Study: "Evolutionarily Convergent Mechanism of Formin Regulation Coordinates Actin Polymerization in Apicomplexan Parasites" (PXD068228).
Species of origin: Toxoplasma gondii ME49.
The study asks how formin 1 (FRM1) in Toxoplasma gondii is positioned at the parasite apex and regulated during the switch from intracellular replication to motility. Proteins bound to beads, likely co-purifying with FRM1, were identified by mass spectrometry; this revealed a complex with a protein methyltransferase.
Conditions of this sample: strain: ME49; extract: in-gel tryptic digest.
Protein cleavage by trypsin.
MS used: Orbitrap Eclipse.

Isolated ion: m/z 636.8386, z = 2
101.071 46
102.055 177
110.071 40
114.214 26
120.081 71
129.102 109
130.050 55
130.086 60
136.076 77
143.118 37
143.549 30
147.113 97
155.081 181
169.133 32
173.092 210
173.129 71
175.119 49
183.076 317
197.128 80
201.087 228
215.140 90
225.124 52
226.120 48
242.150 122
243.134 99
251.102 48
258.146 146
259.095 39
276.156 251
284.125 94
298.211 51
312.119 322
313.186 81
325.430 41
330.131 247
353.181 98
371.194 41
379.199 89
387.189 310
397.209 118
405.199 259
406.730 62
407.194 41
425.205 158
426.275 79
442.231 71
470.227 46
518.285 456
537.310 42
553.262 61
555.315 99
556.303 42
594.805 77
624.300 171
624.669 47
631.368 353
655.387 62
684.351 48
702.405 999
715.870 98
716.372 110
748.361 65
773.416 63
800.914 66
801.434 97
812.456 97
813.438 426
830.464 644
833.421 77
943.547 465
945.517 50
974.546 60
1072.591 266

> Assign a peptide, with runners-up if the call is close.
EAELQALIEEK
Est. probability: 0.99
Lower-ranked matches: none in contention

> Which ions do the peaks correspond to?
y6 702.405 | y7 830.464 | y8 943.547 | y4 518.285 | y7-17 813.438 | y5 631.368 | b3-18 312.119 | b2-18 183.076 | y3-18 387.189 | y9 1072.591 | y3 405.199 | y2 276.156 | b3 330.131 | b2 201.087 | a2 173.092 | a1 102.055 | b6-18 624.300 | b4-18 425.205 | y2-18 258.146 | LQ internal 242.150 | y1-18 129.102 | EL internal 243.134 | ELQ-18 internal 353.181 | y7-18 812.456 | y1 147.113 | EL-28 internal 215.140 | LQA internal 313.186 | LQAL internal 426.275 | AELQ internal 442.231 | y7-18^2 406.730 | b5-18 553.262 | y1-17 130.086 | EL-18 internal 225.124 | ALI internal 298.211 | imm. Q 101.071 | ELQ internal 371.194 | EE internal 259.095

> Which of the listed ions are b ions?
b2 and b3.

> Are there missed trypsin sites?
None.

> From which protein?
Uncharacterized protein (TGME49_230340, S8GB40), residues 362 to 372.